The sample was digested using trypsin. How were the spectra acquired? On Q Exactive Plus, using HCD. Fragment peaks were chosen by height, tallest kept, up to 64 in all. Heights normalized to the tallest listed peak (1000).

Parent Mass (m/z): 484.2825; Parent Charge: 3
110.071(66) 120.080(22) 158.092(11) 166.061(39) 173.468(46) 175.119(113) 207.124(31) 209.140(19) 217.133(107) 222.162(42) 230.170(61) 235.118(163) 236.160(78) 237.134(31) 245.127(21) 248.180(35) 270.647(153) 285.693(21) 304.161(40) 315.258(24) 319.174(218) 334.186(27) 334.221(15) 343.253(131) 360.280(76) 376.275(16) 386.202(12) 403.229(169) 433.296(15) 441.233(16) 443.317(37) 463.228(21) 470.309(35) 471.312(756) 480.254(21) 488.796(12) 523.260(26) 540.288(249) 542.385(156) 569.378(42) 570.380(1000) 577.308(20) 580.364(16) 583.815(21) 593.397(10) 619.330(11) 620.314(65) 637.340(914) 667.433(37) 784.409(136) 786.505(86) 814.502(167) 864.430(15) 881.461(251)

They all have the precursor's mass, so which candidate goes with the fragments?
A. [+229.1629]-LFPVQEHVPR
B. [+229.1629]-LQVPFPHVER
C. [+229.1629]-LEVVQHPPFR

It is B, [+229.1629]-LQVPFPHVER. Per candidate, the matched b and y ions number 5 for A, 15 for B and 2 for C.

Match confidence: secure, 99%
Assignments: 570.380 = b3 | 637.340 = y5 | 471.312 = b2 | 881.461 = y7 | 540.288 = y4 | 319.174 = y5++ | 403.229 = y3 | 814.502 = b5 | 235.118 = internal-PH | 542.385 = a3 | 270.647 = y4++ | 784.409 = y6 | 343.253 = b1 | 175.119 = y1 | 217.133 = internal-PF-CO | 786.505 = a5 | 110.071 = imm. H | 620.314 = y5-NH3 | 230.170 = cleaved tag | 304.161 = y2 | 443.317 = a2 | 667.433 = b4 | 207.124 = internal-PH-CO | 237.134 = internal-HV | 334.186 = internal-PHV | 523.260 = y4-NH3 | 315.258 = a1 | 120.080 = imm. F | 463.228 = internal-PHVE | 245.127 = internal-PF | 209.140 = internal-HV-CO | 441.233 = y7++ | 864.430 = y7-NH3 | 386.202 = y3-NH3 | 158.092 = y1-NH3 | 619.330 = y5-H2O